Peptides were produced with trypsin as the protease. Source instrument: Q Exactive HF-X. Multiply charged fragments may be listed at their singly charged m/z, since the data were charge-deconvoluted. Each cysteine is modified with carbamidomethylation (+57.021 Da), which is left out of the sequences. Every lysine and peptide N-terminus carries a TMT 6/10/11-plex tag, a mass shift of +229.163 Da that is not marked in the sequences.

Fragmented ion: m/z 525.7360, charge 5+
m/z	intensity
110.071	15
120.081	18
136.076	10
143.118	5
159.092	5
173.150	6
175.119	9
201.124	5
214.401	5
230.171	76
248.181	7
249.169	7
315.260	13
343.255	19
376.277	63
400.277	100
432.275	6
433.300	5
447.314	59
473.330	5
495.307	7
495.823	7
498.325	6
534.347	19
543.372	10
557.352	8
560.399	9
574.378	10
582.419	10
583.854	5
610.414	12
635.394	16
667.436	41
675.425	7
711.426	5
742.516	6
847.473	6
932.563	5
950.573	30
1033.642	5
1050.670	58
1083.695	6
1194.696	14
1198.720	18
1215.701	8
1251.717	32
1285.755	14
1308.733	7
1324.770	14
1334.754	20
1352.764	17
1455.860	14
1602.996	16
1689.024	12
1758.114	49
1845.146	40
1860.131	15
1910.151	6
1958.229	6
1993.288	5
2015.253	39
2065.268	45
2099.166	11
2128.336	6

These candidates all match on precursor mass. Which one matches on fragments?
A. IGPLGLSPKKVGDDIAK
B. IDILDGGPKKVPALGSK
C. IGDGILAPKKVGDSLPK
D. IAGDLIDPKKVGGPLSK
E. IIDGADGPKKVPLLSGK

It's A: IGPLGLSPKKVGDDIAK.

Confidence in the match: 0.99
Ion assignments: 376.28 = y1, 447.31 = y2, 560.40 = y3, 675.43 = y4, 847.47 = y6, 1758.11 = y10, 1845.15 = y11, 1958.23 = y12, 2015.25 = y13, 2128.34 = y14, 343.26 = b1, 400.28 = b2, 610.41 = b4, 667.44 = b5, 2065.27 = b14, 543.37 = y3-NH3, 315.26 = a1, 582.42 = a4, 201.12 = internal LS, 1083.70 = internal PKKVGD, 230.17 = cleaved tag